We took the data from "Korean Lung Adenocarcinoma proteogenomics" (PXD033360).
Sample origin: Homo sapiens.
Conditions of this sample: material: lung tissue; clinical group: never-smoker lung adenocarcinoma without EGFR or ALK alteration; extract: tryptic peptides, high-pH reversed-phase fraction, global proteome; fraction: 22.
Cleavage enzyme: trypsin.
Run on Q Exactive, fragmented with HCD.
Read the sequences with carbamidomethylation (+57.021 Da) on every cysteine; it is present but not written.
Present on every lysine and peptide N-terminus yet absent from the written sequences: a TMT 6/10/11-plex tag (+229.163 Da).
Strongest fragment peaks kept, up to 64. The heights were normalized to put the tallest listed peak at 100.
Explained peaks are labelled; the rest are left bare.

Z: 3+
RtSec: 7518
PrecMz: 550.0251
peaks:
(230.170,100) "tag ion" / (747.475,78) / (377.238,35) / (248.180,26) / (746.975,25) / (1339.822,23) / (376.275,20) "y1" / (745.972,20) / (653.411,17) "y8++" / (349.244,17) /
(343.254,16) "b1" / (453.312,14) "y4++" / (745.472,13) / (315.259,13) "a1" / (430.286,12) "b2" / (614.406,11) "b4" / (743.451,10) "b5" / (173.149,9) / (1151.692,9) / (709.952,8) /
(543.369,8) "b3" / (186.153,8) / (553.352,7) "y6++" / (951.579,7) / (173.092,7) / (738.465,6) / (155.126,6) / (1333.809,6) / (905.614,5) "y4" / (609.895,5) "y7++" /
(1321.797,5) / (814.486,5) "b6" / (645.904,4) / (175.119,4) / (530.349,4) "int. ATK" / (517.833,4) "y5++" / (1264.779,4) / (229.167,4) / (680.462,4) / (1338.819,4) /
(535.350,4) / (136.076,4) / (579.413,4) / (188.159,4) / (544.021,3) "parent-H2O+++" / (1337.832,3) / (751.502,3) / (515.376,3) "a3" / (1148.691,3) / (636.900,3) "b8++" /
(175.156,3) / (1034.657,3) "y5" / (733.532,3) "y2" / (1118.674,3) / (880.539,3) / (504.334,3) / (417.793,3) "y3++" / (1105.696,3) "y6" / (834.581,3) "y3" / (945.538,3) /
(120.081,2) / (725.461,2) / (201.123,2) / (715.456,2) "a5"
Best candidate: LSLAEATKK
Match confidence: secure, 99%
Modified residues: only the fixed ones
Molecular formula: C66[13C]12H137N14[15N]3O20
Monoisotopic mass: 1647.0539 Da
Bonds covered: 8 of 8
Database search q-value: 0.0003
Source protein: Interferon-induced GTP-binding protein Mx2 (MX2, P20592)
Position in protein: 337-345
Species: Homo sapiens